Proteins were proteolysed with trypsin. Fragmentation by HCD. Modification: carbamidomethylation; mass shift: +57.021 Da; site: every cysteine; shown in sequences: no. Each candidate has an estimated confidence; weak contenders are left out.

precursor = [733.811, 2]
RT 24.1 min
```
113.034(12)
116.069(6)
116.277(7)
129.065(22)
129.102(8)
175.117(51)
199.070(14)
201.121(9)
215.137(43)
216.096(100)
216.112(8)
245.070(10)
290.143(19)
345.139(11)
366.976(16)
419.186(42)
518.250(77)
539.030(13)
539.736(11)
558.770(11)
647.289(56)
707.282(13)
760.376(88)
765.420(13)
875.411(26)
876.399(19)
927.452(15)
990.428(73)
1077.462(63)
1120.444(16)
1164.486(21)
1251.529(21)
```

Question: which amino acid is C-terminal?
It is arginine (R).

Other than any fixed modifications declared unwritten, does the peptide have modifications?
Yes. Modification entry: deamidation on N6.

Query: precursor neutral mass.
1465.607 Da [(m/z − 1.00728) × 2].

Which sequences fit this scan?
1. TNSSSN[Deamidated]DLEVEDR (99%)

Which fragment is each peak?
y1 = 175.117, b2-NH3 = 199.070, b2 = 216.096, y2 = 290.143, y3 = 419.186, y4 = 518.250, y5 = 647.289, y6 = 760.376, y7 = 875.411, y8 = 990.428, y9 = 1077.462, y10 = 1164.486, y11 = 1251.529

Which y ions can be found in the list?
y1, y2, y3, y4, y5, y6, y7, y8, y9, y10 and y11.